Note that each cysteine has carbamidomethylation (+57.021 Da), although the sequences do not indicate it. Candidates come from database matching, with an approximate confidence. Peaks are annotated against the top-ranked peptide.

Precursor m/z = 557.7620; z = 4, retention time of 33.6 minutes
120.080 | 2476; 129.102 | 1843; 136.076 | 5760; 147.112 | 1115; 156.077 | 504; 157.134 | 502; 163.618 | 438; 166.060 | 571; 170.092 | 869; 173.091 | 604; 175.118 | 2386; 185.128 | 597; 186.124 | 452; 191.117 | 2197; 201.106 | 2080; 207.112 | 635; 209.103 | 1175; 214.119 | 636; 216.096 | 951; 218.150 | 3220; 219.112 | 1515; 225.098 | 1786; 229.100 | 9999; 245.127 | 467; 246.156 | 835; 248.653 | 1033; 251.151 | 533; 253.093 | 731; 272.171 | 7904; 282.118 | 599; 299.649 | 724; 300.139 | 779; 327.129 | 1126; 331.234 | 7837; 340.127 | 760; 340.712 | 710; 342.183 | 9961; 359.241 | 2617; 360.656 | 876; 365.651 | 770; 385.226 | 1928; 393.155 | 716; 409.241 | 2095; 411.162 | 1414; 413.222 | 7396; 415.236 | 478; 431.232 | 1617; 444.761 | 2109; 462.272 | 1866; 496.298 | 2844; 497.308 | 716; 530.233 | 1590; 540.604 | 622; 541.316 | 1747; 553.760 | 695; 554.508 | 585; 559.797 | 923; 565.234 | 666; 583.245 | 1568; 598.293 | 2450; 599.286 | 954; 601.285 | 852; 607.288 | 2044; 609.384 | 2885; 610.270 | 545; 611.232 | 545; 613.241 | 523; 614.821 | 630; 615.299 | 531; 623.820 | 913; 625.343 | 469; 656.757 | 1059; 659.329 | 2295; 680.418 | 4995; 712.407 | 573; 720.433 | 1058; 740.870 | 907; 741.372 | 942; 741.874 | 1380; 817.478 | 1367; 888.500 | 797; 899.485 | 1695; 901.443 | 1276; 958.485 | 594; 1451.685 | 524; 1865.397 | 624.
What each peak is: y1 +R 175.118; y2 +A 246.156; y3 +L 359.241; y4 +H 496.298; y4++ 248.653; y5 +L 609.384; y6 +A 680.418; y6++ 340.712; y7 +H 817.478; y7++ 409.241; y8 +A 888.500; y8++ 444.761; y11++ +END 623.820; y12++ +A 659.329; y13++ +Y 740.870; b2 +HS 225.098; b3 +G 282.118; b6 +VS(+27.99)D 611.232; b11++ 613.241; y11-H2O++ 614.821; y11-NH3++ 615.299; b7-H2O++ 365.651; a6 583.245; immonium Y 136.076; y13++ 13C 741.372; y13++ 13C2 741.874
Peptide: HSGVS(+27.99)DHYAENDAHALHLAR (25%); alternatively (+27.99)-HSGVSDHYAENDAHALHLAR (5%); alternatively none of these (70%)

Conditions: Species listed for the study: Legionella pneumophila subsp. pneumophila and Legionella pneumophila subsp. pneumophila str. Philadelphia 1. Recorded for this sample: strain: Philadelphia 1 (ATCC 33152); extract: StrepXT affinity purification, SDS-PAGE gel band. Protein digestion was performed with trypsin. Measurements were performed with Orbitrap Exploris 240 as the instrument.